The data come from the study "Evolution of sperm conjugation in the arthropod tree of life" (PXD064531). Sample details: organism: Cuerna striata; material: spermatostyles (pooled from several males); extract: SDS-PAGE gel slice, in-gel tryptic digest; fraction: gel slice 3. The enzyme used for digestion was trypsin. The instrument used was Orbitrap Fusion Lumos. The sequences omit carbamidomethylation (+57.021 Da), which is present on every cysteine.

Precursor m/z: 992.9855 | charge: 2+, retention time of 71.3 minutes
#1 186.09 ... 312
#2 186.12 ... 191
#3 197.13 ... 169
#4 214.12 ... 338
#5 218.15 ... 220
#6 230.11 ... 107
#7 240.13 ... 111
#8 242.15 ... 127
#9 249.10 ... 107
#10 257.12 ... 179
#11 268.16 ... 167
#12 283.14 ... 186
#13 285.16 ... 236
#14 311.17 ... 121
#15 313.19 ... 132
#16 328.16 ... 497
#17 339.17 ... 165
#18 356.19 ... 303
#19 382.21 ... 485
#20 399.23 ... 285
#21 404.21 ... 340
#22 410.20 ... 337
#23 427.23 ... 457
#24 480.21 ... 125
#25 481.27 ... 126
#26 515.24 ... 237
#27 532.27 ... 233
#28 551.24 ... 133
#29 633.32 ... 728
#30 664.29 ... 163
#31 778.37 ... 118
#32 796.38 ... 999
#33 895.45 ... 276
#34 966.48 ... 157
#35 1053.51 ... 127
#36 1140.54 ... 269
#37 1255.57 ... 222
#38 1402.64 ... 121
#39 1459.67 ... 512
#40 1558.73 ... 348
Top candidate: AAANVVGFDSSAVYTQGEAK
Match confidence: confident, 99%
Elemental formula: C86H133N23O31; Mass error: +1.3 ppm; Intensity explained: 79%; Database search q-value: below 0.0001; Residues the ladder does not order: G17-E18, A19-K20
Marked peaks:
* 186.09 = internal-AN
* 186.12 = a3
* 214.12 = b3
* 218.15 = y2
* 230.11 = internal-TQ
* 257.12 = internal-AAN
* 285.16 = internal-ANV
* 313.19 = internal-NVV
* 328.16 = b4
* 356.19 = internal-AANV
* 399.23 = a5
* 404.21 = y4
* 410.20 = b5-NH3
* 427.23 = b5
* 515.24 = y5-NH3
* 532.27 = y5
* 633.32 = y6
* 778.37 = y7-H2O
* 796.38 = y7
* 895.45 = y8
* 966.48 = y9
* 1053.51 = y10
* 1140.54 = y11
* 1255.57 = y12
* 1402.64 = y13
* 1459.67 = y14
* 1558.73 = y15